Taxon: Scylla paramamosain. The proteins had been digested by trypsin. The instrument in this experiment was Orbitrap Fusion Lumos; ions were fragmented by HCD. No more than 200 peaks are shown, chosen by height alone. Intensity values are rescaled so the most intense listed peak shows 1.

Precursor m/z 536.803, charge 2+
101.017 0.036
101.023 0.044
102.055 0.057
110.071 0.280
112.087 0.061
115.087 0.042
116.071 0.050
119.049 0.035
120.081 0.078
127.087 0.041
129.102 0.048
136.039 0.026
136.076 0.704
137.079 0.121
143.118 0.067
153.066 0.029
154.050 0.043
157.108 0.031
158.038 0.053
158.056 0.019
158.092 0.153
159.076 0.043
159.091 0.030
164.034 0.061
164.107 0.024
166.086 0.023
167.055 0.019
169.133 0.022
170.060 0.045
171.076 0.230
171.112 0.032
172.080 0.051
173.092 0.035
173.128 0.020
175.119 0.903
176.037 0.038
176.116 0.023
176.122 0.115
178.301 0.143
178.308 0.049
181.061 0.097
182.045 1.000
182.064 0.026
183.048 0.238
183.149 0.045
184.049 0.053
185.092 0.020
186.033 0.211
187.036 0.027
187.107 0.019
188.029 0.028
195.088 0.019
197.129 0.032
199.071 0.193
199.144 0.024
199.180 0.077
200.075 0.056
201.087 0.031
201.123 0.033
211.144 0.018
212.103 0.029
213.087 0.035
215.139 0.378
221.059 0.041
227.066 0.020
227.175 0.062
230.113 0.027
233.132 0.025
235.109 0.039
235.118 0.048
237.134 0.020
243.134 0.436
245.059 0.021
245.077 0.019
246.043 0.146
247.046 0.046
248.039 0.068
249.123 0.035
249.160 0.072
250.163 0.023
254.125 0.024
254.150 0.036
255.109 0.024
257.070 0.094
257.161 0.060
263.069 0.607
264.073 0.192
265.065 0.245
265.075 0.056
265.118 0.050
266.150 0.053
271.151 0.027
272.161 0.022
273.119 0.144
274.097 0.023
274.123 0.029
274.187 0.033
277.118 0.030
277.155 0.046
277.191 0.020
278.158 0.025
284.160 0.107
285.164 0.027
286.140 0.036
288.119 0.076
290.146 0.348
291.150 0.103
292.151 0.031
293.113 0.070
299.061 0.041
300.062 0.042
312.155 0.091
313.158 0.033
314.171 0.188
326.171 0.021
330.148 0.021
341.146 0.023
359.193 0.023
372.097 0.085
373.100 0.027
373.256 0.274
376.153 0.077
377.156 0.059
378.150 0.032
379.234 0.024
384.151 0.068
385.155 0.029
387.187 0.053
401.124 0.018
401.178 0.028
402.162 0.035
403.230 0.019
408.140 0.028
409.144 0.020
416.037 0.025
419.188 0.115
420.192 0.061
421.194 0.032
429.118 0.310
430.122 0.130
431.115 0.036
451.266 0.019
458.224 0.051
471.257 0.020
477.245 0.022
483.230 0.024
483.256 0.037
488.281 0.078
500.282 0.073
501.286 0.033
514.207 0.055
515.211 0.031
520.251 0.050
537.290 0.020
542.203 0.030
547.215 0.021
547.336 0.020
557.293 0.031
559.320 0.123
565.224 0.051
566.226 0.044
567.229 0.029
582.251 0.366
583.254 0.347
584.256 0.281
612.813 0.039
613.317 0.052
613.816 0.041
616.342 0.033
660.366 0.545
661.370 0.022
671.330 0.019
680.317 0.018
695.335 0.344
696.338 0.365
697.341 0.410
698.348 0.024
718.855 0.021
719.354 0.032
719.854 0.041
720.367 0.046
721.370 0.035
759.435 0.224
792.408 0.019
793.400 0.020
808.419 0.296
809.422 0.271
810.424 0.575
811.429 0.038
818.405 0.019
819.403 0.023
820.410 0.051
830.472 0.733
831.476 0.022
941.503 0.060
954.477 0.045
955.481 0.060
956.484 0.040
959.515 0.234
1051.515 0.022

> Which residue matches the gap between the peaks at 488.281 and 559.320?
A residue mass of 71.037, that of alanine (A), matches the observed gap of 71.039.

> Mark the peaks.
102.06 (imm(E)), 112.09 (imm(R-NH3)), 157.11 (y1-H2O), 158.09 (y1-NH3), 175.12 (y1), 176.12 (y1 13C), 215.14 (a2), 243.13 (b2), 254.15 (internal-AVT-H2O), 257.16 (y2-NH3), 272.16 (internal-AVT), 274.19 (y2), 286.14 (internal-ADV), 288.12 (internal-TAD), 314.17 (b3), 373.26 (y3), 387.19 (internal-VTAD), 471.26 (y4-NH3), 488.28 (y4), 559.32 (y5), 660.37 (y6), 661.37 (y6 13C), 759.44 (y7), 830.47 (y8), 831.48 (y8 13C), 941.50 (y9-H2O), 959.52 (y9)

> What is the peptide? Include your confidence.
IEAVTADVVR
Assignment confidence: very high
Other candidates: -

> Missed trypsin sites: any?
Zero.

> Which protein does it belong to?
Mitochondrial-processing peptidase subunit beta (O3P69_004166, A0AAW0UGF3), residues 414 to 423.

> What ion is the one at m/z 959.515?
The peak at m/z 959.515 comes from y9, that is, the last 9 residues (EAVTADVVR), charge 1+.

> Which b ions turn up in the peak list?
b2 and b3.